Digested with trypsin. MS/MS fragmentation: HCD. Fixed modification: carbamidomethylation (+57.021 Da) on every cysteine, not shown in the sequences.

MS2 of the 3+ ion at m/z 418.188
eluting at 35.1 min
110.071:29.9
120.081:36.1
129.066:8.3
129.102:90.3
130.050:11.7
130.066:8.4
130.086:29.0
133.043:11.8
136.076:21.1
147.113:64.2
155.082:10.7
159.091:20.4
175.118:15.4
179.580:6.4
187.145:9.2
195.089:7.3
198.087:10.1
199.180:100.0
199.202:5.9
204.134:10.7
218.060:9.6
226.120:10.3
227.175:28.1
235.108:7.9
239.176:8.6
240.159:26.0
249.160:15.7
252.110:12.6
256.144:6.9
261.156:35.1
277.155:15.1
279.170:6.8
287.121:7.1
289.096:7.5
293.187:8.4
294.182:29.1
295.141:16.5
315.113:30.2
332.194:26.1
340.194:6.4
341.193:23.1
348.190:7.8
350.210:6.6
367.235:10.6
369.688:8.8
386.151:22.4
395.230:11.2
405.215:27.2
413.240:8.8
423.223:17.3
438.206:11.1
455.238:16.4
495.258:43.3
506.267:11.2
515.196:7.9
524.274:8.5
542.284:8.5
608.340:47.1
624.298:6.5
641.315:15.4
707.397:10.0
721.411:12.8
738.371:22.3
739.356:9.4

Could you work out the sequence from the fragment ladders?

Precursor neutral mass is 1251.542 Da (m/z 418.188, charge state 3+).

From a start of water plus a proton (19.018), the y ions read from the C-terminal end:
y1 147.113: +128.095 = K
y2 204.134: +57.021 = G
y3 341.193: +137.059 = H
y4 455.238: +114.045 = N
y5 641.315: +186.077 = W
y6 738.371: +97.056 = P
End of the y ladder to MH+: 514.18 = an unresolved gap

b series | from N-terminus | start H+ (1.007):
b2 155.082: +154.075 = possibly G + P (order not shown)
b3 315.113: +160.031 = C(+57.02)
b4 386.151: +71.038 = A
b5 515.196: +129.045 = E

That gives (154.075 Da)CAEPWNHGK; these steps do not settle the rest.

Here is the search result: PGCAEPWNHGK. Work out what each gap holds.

- PG: calculated 154.074, observed 154.075
Its calculated mass is 1251.545 Da, and the precursor gives 1251.542.

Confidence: 0.99
Explained peaks: 110.071 imm. H, 129.102 y1-H2O, 130.086 y1-NH3, 133.043 imm. C(cam), 147.113 y1, 155.082 b2, 159.091 imm. W, 204.134 y2, 287.121 a3, 289.096 internal-GCA, 315.113 b3, 341.193 y3, 369.688 y6++, 386.151 b4, 438.206 y4-NH3, 455.238 y4, 515.196 b5, 624.298 y5-NH3, 641.315 y5, 738.371 y6